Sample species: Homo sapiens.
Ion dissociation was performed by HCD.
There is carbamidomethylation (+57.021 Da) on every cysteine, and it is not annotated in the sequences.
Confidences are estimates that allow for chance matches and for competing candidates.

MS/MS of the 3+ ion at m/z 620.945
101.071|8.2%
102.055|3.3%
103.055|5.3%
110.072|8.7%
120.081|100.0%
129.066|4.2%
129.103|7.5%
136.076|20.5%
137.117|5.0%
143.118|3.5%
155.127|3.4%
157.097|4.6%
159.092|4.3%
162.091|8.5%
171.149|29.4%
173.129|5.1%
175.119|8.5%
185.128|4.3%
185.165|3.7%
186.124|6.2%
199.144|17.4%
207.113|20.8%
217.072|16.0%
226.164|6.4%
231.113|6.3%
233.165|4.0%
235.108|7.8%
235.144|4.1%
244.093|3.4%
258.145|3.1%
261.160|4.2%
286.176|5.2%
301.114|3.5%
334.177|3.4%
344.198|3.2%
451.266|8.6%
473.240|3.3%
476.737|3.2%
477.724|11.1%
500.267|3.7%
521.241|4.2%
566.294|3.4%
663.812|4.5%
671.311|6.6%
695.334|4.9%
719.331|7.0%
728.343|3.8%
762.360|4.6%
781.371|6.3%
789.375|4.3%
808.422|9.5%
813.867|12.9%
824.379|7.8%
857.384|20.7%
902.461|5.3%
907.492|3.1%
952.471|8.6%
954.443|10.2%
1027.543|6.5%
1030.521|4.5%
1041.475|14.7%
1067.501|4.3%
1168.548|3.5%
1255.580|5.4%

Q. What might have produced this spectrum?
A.
1. FSGDQASTDKEEDYIR | 99%

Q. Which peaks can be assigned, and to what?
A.
Q immonium: 101.071
E immonium: 102.055
F immonium: 120.081
Y immonium: 136.076
y1: 175.119
a2: 207.113
b2: 235.108
internal DQ: 244.093
internal KE: 258.145
internal GDQ: 301.114
y3: 451.266
y7(2+): 476.737
y4: 566.294
y11(2+): 663.812
y5: 695.334
y12-NH3(2+): 719.331
y14(2+): 813.867
y6: 824.379
y15(2+): 857.384
y7: 952.471
y8: 1067.501
y9: 1168.548
y10: 1255.580